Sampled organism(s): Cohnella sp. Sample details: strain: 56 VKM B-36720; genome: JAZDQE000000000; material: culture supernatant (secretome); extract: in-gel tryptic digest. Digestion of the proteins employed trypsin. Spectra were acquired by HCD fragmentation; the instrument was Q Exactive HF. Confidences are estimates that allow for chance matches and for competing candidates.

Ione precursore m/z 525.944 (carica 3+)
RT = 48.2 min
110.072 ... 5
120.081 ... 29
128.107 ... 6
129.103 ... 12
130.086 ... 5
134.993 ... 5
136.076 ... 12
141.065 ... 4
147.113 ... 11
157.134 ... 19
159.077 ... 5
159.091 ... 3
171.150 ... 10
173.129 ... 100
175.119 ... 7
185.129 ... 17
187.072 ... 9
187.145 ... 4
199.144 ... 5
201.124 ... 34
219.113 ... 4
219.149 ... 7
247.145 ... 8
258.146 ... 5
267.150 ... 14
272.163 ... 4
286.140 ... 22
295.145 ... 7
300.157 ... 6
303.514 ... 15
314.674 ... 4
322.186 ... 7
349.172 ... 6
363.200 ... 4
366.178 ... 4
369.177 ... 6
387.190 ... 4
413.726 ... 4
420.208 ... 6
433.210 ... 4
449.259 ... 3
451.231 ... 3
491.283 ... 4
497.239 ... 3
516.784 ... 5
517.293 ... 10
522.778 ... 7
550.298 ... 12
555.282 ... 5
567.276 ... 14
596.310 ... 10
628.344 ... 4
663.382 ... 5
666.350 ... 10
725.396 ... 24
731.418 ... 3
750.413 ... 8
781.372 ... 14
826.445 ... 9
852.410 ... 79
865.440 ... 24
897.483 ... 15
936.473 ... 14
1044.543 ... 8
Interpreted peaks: 120.081 [imm F]; 725.396 [y7]; 286.140 [b3]; 897.483 [y9]; 129.103 [y1-H2O]; 147.113 [y1]; 596.310 [y11(2+)]; 187.072 [b2]; 826.445 [y8]; 1044.543 [y10]; 522.778 [y10(2+)]; 110.072 [imm H]; 258.146 [a3]; 159.077 [a2]; 130.086 [y1-NH3]; 314.674 [y6(2+)]; 491.283 [y5]; 363.200 [y7(2+)]; 413.726 [y8(2+)]; 628.344 [y6]
Suggested sequence: ADVVFFATPHGVSTK 99%
Mods: none | Elemental formula: C73H110N18O21 | Theoretical neutral mass: 1574.8093 Da | Backbone bonds with an ion: 10 of 14 | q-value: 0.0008 | Protein match: N-acetyl-gamma-glutamyl-phosphate reductase (argC, A0ABT6TU42) | Protein positions: 82-96 | Order not shown by the fragments: A1-D2, G11-T14